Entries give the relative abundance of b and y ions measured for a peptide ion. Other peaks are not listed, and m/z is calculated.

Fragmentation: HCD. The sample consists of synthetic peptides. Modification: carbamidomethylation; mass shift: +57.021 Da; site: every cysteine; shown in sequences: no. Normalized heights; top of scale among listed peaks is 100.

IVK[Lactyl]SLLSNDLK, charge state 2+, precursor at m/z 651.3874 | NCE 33
147.113, 20 y1
213.160, 25 b2
260.197, 15 y2
375.224, 5 y3
413.276, 28 b3
489.267, 10 y4
500.308, 6 b4
545.311, 13 y9^2+
576.299, 45 y5
594.845, 5 y10^2+
613.392, 4 b5
689.383, 33 y6
802.467, 34 y7
889.499, 100 y8
1089.615, 81 y9
1188.683, 7 y10

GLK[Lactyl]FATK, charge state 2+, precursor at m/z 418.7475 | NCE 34
147.113, 70 y1
171.113, 22 b2
248.160, 77 y2
319.198, 67 y3
333.695, 7 y5^2+
371.229, 27 b3
390.237, 5 y6^2+
466.266, 86 y4
666.382, 100 y5

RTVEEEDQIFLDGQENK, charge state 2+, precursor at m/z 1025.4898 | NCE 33
147.113, 33 y1
261.156, 56 y2
390.198, 10 y3
486.267, 19 b4
575.278, 57 y5
615.310, 13 b5
690.305, 22 y6
744.352, 10 b6
803.389, 20 y7
859.379, 100 b7
950.458, 19 y8
987.438, 79 b8
1100.522, 52 b9
1247.590, 37 b10
1360.674, 23 b11
1475.701, 67 b12

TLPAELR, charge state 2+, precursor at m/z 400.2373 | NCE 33
175.119, 23 y1
215.139, 11 b2
288.203, 41 y2
293.171, 40 y5^2+
383.229, 2 b4
417.246, 22 y3
488.283, 63 y4
585.336, 100 y5

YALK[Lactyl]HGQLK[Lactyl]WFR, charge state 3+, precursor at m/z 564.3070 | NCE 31
175.119, 100 y1
235.108, 75 b2
322.187, 7 y2
348.192, 27 b3
354.695, 4 y4^2+
508.267, 31 y3
572.307, 22 y8^2+
672.365, 28 y9^2+
685.367, 9 b5
708.383, 12 y4
728.907, 27 y10^2+
742.388, 6 b6
764.425, 17 y11^2+
821.467, 23 y5
870.447, 3 b7
983.531, 1 b8
1006.547, 14 y7
1143.606, 7 y8
1183.647, 3 b9

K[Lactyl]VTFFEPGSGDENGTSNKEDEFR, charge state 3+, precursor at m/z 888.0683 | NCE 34
175.119, 19 y1
201.123, 5 b3^2+
300.192, 30 b2
322.187, 25 y2
401.239, 34 b3
451.230, 18 y3
566.257, 10 y4
591.773, 5 y10^2+
695.299, 11 y5
713.316, 8 y12^2+
919.893, 100 y17^2+
920.405, 99 b17^2+
984.414, 7 y18^2+
1024.469, 13 y8
1057.948, 8 y19^2+
1125.517, 6 y9
1182.539, 28 y10
1296.582, 11 y11
1425.624, 12 y12
1597.672, 8 y14
1838.779, 13 y17

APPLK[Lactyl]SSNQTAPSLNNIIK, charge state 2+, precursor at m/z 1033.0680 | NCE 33
147.113, 19 y1
169.097, 42 b2
260.197, 24 y2
266.150, 28 b3
379.234, 22 b4
579.350, 37 b5
601.367, 13 y5
898.536, 100 y8
969.573, 23 y9
995.516, 12 b9
997.549, 49 y18^2+
1070.620, 14 y10
1167.600, 21 b11
1399.754, 20 y13
1486.786, 46 y14
1686.902, 18 y15
1897.039, 11 y17

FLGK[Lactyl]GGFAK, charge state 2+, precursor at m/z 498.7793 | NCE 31
147.113, 19 y1
218.150, 6 y2
240.134, 1 y5^2+
261.160, 17 b2
288.163, 2 b5^2+
318.181, 2 b3
340.192, 8 y6^2+
365.218, 3 y3
368.703, 3 y7^2+
422.240, 3 y4
425.245, 6 y8^2+
479.261, 19 y5
575.319, 2 b5
632.340, 3 b6
679.377, 13 y6
736.399, 100 y7
849.483, 18 y8

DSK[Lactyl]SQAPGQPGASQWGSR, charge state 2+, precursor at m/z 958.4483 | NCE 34
175.119, 3 y1
262.151, 1 y2
319.172, 4 y3
403.182, 13 b3
490.214, 5 b4
505.252, 4 y4
614.297, 1 y12^2+
618.273, 2 b5
633.310, 2 y5
649.815, 1 y13^2+
689.310, 10 b6
720.342, 6 y6
791.379, 1 y7
843.384, 1 b8
848.401, 2 y8
945.454, 67 y9
971.443, 1 b9
1073.512, 4 y10
1130.534, 5 y11
1227.587, 100 y12
1298.624, 17 y13
1426.682, 4 y14
1513.714, 8 y15

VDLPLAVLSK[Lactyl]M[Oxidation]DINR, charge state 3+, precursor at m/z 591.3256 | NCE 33
175.119, 53 y1
215.103, 45 b2
289.162, 29 y2
328.187, 10 b3
402.246, 41 y3
425.239, 10 b4
432.716, 23 y6^2+
476.232, 19 y7^2+
517.273, 60 y4
532.774, 9 y8^2+
538.324, 9 b5
582.308, 5 y9^2+
609.361, 46 b6
664.308, 78 y5
708.429, 16 b7
722.895, 10 y12^2+
864.424, 29 y6
951.456, 100 y7
1064.541, 57 y8
1163.609, 25 y9
1234.646, 27 y10
1347.730, 7 y11

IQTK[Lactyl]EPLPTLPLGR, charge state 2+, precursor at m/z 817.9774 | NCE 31
175.119, 15 y1
232.140, 4 y2
242.150, 25 b2
343.198, 15 b3
345.224, 3 y3
377.235, 4 y7^2+
442.277, 32 y4
543.314, 9 b4
546.824, 1 y10^2+
555.361, 3 y5
656.409, 3 y6
672.356, 7 b5
697.406, 1 y12^2+
702.411, 2 b12^2+
753.462, 37 y7
761.435, 1 y13^2+
769.409, 3 b6
866.546, 4 y8
882.493, 3 b7
963.599, 100 y9
1080.594, 1 b9
1092.641, 21 y10
1292.757, 13 y11
1393.805, 22 y12

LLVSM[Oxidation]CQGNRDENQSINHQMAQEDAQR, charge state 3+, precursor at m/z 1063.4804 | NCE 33
175.119, 38 y1
227.175, 88 b2
374.215, 80 y3
489.242, 28 y4
607.273, 36 y10^2+
618.284, 15 y5
664.294, 21 y11^2+
746.343, 27 y6
817.380, 63 y7
885.403, 9 y15^2+
948.420, 100 y8
1076.479, 56 y9
1142.510, 8 y19^2+
1171.020, 19 y20^2+
1213.538, 39 y10
1235.050, 10 y21^2+
1327.581, 40 y11

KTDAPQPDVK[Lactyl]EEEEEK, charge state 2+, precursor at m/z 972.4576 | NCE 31
147.113, 23 y1
230.150, 7 b2
276.155, 65 y2
345.177, 69 b3
416.214, 98 b4
513.267, 8 b5
534.241, 22 y4
641.320, 62 b11^2+
641.325, 62 b6
652.299, 4 y10^2+
663.283, 17 y5
764.854, 49 y12^2+
770.362, 22 b13^2+
792.326, 30 y6
853.405, 20 b8
899.405, 33 b15^2+
952.473, 36 b9
992.442, 13 y7
1091.510, 48 y8
1281.632, 4 b11
1303.590, 100 y10
1528.701, 52 y12
1599.738, 14 y13
1815.813, 3 y15